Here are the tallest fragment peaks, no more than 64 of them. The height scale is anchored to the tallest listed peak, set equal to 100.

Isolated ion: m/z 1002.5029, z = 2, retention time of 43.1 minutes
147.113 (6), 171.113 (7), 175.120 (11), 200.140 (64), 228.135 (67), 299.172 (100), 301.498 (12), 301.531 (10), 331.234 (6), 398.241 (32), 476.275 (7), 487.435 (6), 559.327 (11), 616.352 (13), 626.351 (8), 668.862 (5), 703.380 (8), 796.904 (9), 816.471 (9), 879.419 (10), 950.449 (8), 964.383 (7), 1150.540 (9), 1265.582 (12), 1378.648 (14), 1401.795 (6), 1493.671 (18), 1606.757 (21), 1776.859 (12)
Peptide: (cam)-AVAVLDLDEAAC(cam)KDTVEK
Probability: 70%
Other contenders: another sequence or form (30%)
Measured neutral mass: 2002.991 Da
Assignments:
147.113 y1
171.113 internal VA
200.140 a2
228.135 b2
299.172 b3
398.241 b4
476.275 y4
626.351 b6
879.419 y7
950.449 y8
1150.540 y10
1265.582 y11
1378.648 y12
1493.671 y13
1606.757 y14
1776.859 y16

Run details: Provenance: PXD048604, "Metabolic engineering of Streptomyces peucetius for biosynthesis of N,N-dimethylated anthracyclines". Derived from Streptomyces peucetius subsp. caesius. The proteins underwent trypsin digestion. Spectra from Q Exactive HF, fragmentation method HCD.